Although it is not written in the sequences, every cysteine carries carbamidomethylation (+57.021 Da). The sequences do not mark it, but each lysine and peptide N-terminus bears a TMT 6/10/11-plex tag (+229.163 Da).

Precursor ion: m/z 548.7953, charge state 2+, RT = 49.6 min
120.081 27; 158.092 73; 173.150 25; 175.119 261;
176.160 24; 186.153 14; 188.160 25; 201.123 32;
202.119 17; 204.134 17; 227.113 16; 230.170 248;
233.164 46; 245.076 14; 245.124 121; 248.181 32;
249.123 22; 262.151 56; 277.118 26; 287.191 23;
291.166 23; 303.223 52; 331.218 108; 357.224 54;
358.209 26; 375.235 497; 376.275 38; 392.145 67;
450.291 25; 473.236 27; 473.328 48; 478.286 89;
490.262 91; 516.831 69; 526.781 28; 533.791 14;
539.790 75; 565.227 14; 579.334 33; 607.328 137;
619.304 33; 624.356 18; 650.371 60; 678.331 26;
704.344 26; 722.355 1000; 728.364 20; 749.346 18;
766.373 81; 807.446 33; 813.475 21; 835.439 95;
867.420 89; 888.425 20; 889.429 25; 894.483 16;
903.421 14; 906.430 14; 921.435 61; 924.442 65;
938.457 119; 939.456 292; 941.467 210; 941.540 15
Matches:
1. TFEDISR | near certain, 99%
Molecular formula: C45[13C]4H78N11[15N]O16; Explained intensity: 69%; Species: Mus musculus; Neutral mass: 1095.576 Da; Order taken from the database: none
Peak annotations: Imm-F (120.081); y(1)-NH3 (158.092); y(1) (175.119); int. IS (201.123); whole tag (230.170); int. ED (245.076); y(2)-NH3 (245.124); int. FE-CO (249.123); y(2) (262.151); int. FE (277.118); a(1) (303.223); b(1) (331.218); y(3)-H2O (357.224); y(3)-NH3 (358.209); y(3) (375.235); int. FED (392.145); a(2) (450.291); y(4)-NH3 (473.236); b(2) (478.286); y(4) (490.262); precursor-H2O++ (539.790); a(3) (579.334); b(3) (607.328); y(5) (619.304); b(4)-H2O (704.344); b(4) (722.355); y(6)-NH3 (749.346); y(6) (766.373); a(5) (807.446); b(5) (835.439)

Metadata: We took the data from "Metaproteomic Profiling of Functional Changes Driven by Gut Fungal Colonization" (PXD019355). Sample from Mus musculus. Recorded for this sample: material: jejunal tissue. Proteins were cut into peptides with trypsin. Instrument = Orbitrap Fusion Lumos; fragmentation = HCD.